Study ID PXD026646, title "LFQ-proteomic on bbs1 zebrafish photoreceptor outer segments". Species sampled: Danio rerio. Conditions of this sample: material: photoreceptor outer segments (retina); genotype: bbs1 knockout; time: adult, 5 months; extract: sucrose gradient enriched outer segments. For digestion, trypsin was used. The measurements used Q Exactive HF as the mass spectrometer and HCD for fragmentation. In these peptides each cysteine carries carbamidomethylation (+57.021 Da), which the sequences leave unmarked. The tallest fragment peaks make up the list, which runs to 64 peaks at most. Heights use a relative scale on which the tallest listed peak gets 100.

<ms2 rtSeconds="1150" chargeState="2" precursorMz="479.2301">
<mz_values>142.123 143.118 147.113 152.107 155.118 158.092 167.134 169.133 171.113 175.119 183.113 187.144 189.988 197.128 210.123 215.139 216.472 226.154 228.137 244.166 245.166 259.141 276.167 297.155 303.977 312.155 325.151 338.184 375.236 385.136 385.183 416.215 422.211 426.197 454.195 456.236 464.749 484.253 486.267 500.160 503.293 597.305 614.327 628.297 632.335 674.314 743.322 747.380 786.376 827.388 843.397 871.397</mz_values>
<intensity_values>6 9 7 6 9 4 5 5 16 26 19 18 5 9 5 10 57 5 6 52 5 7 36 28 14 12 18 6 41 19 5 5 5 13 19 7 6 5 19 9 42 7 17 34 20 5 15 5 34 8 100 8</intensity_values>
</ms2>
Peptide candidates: {"LTDPDGDPK": "99%"}
Mods: none
Monoisotopic mass: 956.4451 Da
Precursor mass error: +0.6 ppm
Matched intensity: 20%
Bond coverage: 5 of 8
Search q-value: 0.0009
From protein: SEC14-like lipid-binding 8 (sec14l8, A2BIR0)
Location: 246-254
Taxon: Danio rerio
Residues the ladder does not order: L1-T2, P4-D5, G6-D7
Fragment matches: y2 244.166; y6 628.297; a2 187.144; y7 743.322; b3-H2O 312.155; b2 215.139; b2-H2O 197.128; y1 147.113; y4 416.215; y2-H2O 226.154